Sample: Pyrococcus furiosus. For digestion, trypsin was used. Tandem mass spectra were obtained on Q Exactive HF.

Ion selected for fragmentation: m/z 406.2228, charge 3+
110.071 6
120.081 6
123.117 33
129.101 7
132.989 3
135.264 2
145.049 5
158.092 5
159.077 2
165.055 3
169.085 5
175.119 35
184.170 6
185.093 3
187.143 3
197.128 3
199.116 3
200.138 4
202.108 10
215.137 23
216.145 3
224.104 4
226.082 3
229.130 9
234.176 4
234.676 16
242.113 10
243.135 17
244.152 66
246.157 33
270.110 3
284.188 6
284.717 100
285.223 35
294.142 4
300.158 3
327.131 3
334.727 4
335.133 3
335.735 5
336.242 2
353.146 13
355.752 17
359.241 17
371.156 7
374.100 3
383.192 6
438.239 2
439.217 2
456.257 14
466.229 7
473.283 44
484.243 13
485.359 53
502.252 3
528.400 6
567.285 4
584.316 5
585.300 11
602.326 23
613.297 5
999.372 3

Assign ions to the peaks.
{"158.09": "y(1)-17", "175.12": "y(1)", "215.14": "a(2)", "229.13": "y(2)-17", "243.14": "b(2)", "246.16": "y(2)", "300.16": "b(3)", "359.24": "y(3)", "383.19": "b(4)-18", "456.26": "y(4)-17", "473.28": "y(4)", "484.24": "b(5)-18", "502.25": "b(5)", "584.32": "y(5)-18", "585.30": "y(5)-17", "602.33": "y(5)"}

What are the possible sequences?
{"IEGTTLENLAR": 0.99}